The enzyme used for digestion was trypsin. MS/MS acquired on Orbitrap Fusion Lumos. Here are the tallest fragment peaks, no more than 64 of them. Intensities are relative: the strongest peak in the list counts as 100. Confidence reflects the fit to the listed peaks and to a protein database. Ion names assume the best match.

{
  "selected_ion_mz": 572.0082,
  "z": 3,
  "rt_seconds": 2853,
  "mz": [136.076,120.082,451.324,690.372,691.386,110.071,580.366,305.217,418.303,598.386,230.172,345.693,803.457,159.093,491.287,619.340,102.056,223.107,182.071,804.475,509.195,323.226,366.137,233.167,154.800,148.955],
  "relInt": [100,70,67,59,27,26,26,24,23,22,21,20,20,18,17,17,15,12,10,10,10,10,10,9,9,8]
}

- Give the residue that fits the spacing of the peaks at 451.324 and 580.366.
  The separation is 129.042, consistent with glutamate (E) at residue mass 129.043.

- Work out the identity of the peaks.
  102.06 -> immonium E, 120.08 -> immonium F, 305.22 -> whole tag, 451.32 -> y1, 491.29 -> b2, 580.37 -> y2, 619.34 -> b3, 690.37 -> b4, 803.46 -> b5

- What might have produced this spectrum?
  [+304.2071]-GEQALALFEK[+304.2071], 0.99